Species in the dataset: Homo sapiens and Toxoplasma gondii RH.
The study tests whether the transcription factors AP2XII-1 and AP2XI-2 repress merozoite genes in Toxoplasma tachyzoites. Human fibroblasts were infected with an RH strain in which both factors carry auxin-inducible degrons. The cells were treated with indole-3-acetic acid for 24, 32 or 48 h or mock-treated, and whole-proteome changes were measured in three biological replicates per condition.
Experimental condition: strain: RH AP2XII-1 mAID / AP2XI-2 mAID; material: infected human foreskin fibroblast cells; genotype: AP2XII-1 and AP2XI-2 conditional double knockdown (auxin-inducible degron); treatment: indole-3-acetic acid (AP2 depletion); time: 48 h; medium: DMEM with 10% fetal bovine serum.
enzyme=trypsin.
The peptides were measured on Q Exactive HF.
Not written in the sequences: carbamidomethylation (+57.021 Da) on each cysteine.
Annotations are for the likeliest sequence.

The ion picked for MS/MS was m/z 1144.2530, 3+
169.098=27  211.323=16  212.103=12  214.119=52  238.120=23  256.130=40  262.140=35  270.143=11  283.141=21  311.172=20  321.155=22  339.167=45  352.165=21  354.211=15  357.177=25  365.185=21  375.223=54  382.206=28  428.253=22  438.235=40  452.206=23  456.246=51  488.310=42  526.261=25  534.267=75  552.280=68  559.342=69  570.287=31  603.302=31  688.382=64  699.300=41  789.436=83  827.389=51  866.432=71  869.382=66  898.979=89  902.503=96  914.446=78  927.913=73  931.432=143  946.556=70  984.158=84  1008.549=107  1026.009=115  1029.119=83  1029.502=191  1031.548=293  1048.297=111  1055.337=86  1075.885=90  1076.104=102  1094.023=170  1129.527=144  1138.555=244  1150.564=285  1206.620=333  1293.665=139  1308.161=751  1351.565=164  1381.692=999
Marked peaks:
ion	m/z
y25^2+	1381.692
y24^2+	1308.161
y9	1031.548
precursor-NH3^3+	1138.555
y8	902.503
y7	789.436
y5	559.342
b6-H2O	552.280
y6	688.382
y3	375.223
b2	214.119
int PASTV	456.246
y4	488.310
int PAS	256.130
y2	262.140
b6	570.287
b4	382.206
int PA	169.098
int PAST	357.177
b5-NH3	452.206
int PAS-H2O	238.120
int NPA	283.141
int FGF	352.165
b4-NH3	365.185
b3	311.172
a4	354.211
int NP	212.103
Assignment: VNPASTVFGFLGGPHGVFSHEYVELTEAIIDK
ID confidence: 0.90
Modified residues: none
Formula: C159H236N38O47
Calculated mass: 3429.7245 Da
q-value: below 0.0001
Source protein: Pyrophosphate--fructose 6-phosphate 1-phosphotransferase (BN1205_067980, B9Q857)
Taxon: Toxoplasma gondii
Order not fixed by the main ion series: V1-N2, S5-T6, G9-V23, D31-K32